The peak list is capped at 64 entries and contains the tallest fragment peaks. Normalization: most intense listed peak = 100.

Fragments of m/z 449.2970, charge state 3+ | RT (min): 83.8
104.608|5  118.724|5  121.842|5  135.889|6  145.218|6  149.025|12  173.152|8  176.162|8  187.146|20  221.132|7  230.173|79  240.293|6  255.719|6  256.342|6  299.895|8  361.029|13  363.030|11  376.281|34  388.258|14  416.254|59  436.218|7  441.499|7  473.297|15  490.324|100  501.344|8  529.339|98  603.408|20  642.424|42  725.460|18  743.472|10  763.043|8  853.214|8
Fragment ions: 376.28 = y1 +K[TMT6plex]; 490.32 = y2 +N; 603.41 = y3 +L; 416.25 = b1 +[TMT6plex]-W; 529.34 = b2 +L; 642.42 = b3 +I; 743.47 = b4 +T; 473.30 = y2-NH3; 725.46 = b4-H2O; 388.26 = a1; 501.34 = a2; 230.17 = cleaved tag
Best match: [TMT6plex]-WLITLNK[TMT6plex]
Estimated confidence: 99%
PTMs: a TMT 6/10/11-plex tag on the N-terminus and a TMT 6/10/11-plex tag on K7
Formula: C59[13C]8H110N12[15N]2O14
Calculated monoisotopic mass: 1344.8535 Da
Mass error: +11.6 ppm
Matched intensity: 75%
Bond coverage: 6 of 6
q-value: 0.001
Observed mass: 1344.869 Da
Residues the ladder does not order: none

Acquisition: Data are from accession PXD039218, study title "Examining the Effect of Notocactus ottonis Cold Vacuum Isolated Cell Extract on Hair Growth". Topical application of a cactus (Notocactus ottonis) cell extract, minoxidil (positive control) or vehicle was tested for hair growth in mice. Back skin was sampled at 1, 2 and 3 weeks for TMT-based proteomics. The sample: organism: Mus musculus; material: skin; treatment: vehicle (propylene glycol, ethanol, water); time: 1 week; fraction: 4. The digesting enzyme was trypsin. Run on Q Exactive, fragmented with HCD.